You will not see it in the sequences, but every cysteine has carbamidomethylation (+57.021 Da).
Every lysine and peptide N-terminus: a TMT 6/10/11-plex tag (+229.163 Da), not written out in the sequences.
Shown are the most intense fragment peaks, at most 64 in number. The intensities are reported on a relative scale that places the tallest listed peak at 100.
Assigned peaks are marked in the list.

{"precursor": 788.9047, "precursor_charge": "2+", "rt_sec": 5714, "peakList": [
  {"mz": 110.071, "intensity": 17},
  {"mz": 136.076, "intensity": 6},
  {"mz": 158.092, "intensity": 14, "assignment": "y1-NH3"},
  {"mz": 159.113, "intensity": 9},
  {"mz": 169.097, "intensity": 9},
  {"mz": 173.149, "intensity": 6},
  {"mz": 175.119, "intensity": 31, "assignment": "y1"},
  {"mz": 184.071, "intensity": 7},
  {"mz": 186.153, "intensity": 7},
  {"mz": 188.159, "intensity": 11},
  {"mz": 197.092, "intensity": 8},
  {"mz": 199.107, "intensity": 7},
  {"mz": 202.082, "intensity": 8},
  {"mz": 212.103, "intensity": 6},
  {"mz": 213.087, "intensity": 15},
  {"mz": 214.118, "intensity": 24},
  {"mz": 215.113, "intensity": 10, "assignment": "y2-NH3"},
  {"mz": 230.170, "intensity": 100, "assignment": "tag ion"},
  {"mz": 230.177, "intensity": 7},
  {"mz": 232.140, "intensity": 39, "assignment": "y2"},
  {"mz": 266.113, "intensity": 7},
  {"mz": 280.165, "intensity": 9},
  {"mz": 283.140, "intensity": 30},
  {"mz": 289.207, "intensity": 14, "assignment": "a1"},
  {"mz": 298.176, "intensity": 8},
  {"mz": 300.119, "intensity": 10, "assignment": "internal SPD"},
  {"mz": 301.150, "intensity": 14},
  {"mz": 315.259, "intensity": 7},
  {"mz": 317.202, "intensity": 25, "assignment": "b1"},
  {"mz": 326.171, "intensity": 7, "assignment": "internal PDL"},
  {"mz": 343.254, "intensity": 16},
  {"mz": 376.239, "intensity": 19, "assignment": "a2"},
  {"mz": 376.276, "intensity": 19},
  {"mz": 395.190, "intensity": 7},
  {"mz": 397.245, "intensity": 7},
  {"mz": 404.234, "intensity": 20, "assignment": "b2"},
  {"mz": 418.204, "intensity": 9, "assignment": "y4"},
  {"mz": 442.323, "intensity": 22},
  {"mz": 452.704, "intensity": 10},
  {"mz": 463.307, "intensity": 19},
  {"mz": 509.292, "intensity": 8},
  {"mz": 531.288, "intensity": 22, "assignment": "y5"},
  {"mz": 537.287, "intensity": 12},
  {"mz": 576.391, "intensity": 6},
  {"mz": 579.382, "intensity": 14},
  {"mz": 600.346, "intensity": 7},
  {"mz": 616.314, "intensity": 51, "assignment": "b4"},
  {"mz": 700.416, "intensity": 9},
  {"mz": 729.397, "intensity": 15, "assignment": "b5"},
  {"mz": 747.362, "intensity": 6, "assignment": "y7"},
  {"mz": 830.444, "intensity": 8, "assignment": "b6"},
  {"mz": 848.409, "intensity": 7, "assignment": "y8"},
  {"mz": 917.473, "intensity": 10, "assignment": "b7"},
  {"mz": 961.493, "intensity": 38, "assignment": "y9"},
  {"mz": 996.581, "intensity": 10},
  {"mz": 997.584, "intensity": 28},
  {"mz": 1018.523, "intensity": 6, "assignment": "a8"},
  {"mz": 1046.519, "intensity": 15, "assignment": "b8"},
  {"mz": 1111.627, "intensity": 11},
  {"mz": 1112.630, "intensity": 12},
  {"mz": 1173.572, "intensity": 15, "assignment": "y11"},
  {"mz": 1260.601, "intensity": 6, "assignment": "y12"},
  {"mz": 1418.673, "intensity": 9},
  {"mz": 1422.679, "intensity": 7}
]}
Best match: SSPDLTSELGEGR
Est. probability: 99%
PTMs: only the fixed ones; Molecular formula: C62[13C]4H110N17[15N]O26; Error: +0.3 ppm; Explained intensity: 52%; Bond coverage: 10 of 12; Specificity: one end was not made by the enzyme

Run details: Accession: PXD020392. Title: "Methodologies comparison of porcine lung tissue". Species sampled: Sus scrofa domesticus. Sample conditions: material: lung tissue; tmt mix: control and hydrogen sulfide inhalation lung samples; fraction: fraction 4. Cleavage enzyme: trypsin. Measured on Orbitrap Fusion Lumos (HCD).